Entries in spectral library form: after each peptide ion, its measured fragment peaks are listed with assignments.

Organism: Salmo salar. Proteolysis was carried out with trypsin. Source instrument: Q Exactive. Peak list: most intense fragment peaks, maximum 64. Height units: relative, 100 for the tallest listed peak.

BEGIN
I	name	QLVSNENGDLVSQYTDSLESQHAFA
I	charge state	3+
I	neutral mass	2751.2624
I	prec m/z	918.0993
# M/Z|Intensity (%)|Ion
171.113|35|
197.129|24|
209.103|28|internal-HA
210.026|56|
214.155|25|a(2)
216.098|62|internal-SQ
235.109|24|
242.150|44|b(2)
263.103|13|
272.173|9|
312.157|10|
324.192|14|b(3)-NH3
331.209|8|
341.217|44|b(3)
353.157|26|internal-SQH
388.255|10|
424.193|30|internal-SQHA
445.222|43|y(4)
462.191|22|
470.708|9|
482.203|9|internal-ESQH
524.277|12|b(5)-H2O
530.262|12|
553.242|37|
556.255|9|y(5)-NH3
571.261|11|
591.294|38|
600.189|12|
617.218|30|
639.339|11|
654.313|33|b(6)-NH3
660.309|38|y(6)
671.340|9|b(6)
682.295|10|
700.303|10|
704.374|29|
722.419|10|
753.361|10|
768.360|12|b(7)-NH3
772.350|9|
772.873|10|
775.417|48|
789.351|41|y(7)
814.381|9|
868.384|13|
903.434|10|
922.481|13|
939.410|43|b(9)-H2O
957.432|81|b(9)
969.429|33|
989.470|39|y(9)
1035.474|14|
1050.541|26|
1053.494|28|b(10)-NH3
1070.505|56|b(10)
1104.501|34|y(10)
1132.504|20|
1157.598|10|
1205.533|43|y(11)
1251.644|100|
1254.640|11|
1347.610|11|
1368.612|13|y(12)
1583.715|13|y(14)
END
Probability: 0.99

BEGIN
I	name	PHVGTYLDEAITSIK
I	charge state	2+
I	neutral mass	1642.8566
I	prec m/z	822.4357
# M/Z|Intensity (%)|Ion
166.061|21|
173.128|10|
207.125|8|a(2)
210.025|10|
235.119|100|b(2)
244.165|12|
310.140|2|
316.105|8|
322.150|7|
334.187|10|b(3)
347.230|5|y(3)
392.183|2|internal-YLD
432.006|3|
442.214|2|b(8)(2+)
448.276|14|y(4)
470.077|6|
474.246|2|b(5)-H2O
506.739|5|b(9)(2+)
542.263|8|b(10)(2+)
561.360|6|y(5)
632.399|2|y(6)
655.313|4|b(6)
731.408|3|
761.437|6|y(7)
773.910|8|y(14)(2+)
801.883|2|
830.931|2|
849.405|1|
876.461|8|y(8)
884.421|2|
923.973|2|
925.475|3|
989.547|7|y(9)
1012.470|2|b(9)
1083.514|10|b(10)
1152.603|2|y(10)
1196.592|2|b(11)
1253.647|2|y(11)
1292.648|2|y(12)-H2O
1310.674|19|y(12)
1366.674|2|b(13)-H2O
1409.761|21|y(13)
1515.738|2|
END
Probability: 0.99